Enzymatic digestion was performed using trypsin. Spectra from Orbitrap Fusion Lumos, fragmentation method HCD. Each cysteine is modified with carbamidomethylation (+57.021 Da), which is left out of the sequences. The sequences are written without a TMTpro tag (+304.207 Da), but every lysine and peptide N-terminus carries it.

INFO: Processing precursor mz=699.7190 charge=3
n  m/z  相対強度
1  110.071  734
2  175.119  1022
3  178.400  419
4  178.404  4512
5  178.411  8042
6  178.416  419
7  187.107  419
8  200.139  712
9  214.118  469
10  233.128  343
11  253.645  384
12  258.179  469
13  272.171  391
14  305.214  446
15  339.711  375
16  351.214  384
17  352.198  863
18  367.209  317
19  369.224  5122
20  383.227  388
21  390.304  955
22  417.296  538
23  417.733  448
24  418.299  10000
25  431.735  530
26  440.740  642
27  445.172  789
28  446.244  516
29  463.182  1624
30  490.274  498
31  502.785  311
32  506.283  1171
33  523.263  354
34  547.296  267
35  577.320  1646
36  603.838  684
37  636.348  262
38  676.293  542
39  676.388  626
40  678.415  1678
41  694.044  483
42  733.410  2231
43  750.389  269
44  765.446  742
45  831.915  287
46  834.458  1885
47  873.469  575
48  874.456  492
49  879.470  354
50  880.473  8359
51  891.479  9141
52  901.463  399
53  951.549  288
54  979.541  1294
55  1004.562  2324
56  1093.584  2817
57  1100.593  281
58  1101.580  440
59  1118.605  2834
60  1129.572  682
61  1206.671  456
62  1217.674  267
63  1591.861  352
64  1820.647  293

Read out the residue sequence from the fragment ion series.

The precursor sits at m/z 699.7190 with charge 3+, so the neutral mass is 2096.135 Da.

y ions in order from the C-terminus, measured from water plus a proton (19.018):
y1 175.119: +156.101 = R
y2 272.171: +97.052 = P
y3 369.224: +97.053 = P
y4 506.283: +137.059 = H
y5 577.320: +71.037 = A
y6 676.388: +99.068 = V
y7 733.410: +57.022 = G
y8 834.458: +101.048 = T
y9 891.479: +57.021 = G
y10 1004.562: +113.083 = L/I
y11 1118.605: +114.043 = N
y12 1217.674: +99.069 = V
From the last y ion to the whole peptide (MH+): 879.47 = a gap, left open

b series, read from the N-terminus, beginning at a proton (1.007):
b1 418.299: +417.292 = L/I with the terminal +304.21
b3 678.415: +260.116 = possibly L/I + M(+15.99), or P + Y (order not shown)
b4 765.446: +87.031 = S
b5 880.473: +115.027 = D
b6 979.541: +99.068 = V
b7 1093.584: +114.043 = N
b8 1206.671: +113.087 = L/I
b ion 1591.861: +385.190 = a gap, left open

Result: L<260.116>SDVNLGTGVAHPPR, incomplete where a mass is shown. Read L as L or I.

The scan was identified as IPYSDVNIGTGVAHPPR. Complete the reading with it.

The gap of 260.116 is PY, calculated 260.116.
Its calculated mass is 2096.134 Da, and the precursor gives 2096.135.

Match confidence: 0.99
Peak labels: imm(H) 110.07, y(1)+ 175.12, VN internal 214.12, y(4)++ 253.65, y(2)+ 272.17, intact tag 305.21, y(3)-H2O+ 351.21, y(3)-NH3+ 352.20, y(7)++ 367.21, y(3)+ 369.22, a(1)+ 390.30, y(8)++ 417.73, b(1)+ 418.30, y(9)++ 446.24, PYSD internal 463.18, y(10)++ 502.79, y(4)+ 506.28, y(5)+ 577.32, PYSDVN internal 676.29, y(6)+ 676.39, b(3)+ 678.42, precursor-NH3+++ 694.04, y(7)+ 733.41, b(4)+ 765.45, y(16)-NH3++ 831.92, y(8)+ 834.46, y(9)-H2O+ 873.47, y(9)-NH3+ 874.46, b(5)+ 880.47, y(9)+ 891.48, a(6)+ 951.55, b(6)+ 979.54, y(10)+ 1004.56, b(7)+ 1093.58, y(11)-H2O+ 1100.59, y(11)-NH3+ 1101.58, y(11)+ 1118.61, b(8)+ 1206.67, y(12)+ 1217.67, b(13)+ 1591.86